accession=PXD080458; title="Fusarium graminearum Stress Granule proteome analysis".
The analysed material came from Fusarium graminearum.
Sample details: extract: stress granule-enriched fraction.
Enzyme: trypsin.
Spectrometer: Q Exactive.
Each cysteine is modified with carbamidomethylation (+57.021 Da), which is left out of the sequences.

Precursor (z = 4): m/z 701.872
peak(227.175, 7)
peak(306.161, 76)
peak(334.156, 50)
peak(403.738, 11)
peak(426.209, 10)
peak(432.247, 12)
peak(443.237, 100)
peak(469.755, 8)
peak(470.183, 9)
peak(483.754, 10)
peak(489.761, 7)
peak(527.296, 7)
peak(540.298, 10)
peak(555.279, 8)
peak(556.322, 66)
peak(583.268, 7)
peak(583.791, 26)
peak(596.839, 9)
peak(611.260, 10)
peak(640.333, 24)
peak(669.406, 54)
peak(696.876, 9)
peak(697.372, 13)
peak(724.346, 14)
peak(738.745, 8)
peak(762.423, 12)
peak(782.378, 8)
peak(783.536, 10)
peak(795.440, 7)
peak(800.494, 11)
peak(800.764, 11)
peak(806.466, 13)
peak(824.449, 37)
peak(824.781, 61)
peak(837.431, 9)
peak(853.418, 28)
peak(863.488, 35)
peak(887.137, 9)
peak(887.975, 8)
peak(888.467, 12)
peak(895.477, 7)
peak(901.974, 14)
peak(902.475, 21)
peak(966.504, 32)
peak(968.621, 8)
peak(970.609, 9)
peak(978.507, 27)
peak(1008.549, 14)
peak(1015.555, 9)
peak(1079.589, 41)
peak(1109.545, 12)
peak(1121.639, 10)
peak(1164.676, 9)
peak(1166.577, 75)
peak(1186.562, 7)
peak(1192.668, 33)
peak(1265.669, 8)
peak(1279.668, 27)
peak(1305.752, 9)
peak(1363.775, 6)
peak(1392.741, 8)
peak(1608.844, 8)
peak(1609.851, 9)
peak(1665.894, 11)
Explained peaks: y4 443.237; y5 556.322; y6 669.406; y7 806.466; y7^2 403.738; y8 863.488; y8^2 432.247; y9 978.507; y9^2 489.761; y10 1109.545; y10^2 555.279; y11 1166.577; y11^2 583.791; y12 1279.668; y12^2 640.333; y13 1392.741; y13^2 696.876; y20^3 738.745; y21^3 762.423; y22^3 800.764; y23^3 824.449; b2 334.156; b10 1186.562; y4-NH3 426.209; a2 306.161; precursor-H2O^4 697.372; internal LL 227.175; y23^3 iso1 824.781
Assignment: FWADALRPNDLLLIGMDGHILPGNR
Conf.: 0.99
Also possible: none
Mods: none
Elemental formula: C127H198N36O34S
Source protein: 4-dimethylallyltryptophan N-methyltransferase (FUG_LOCUS684, A0A4E9DI29)
Location: 196-220
Protein's organism: Gibberella zeae
Observed mass: 2803.459 Da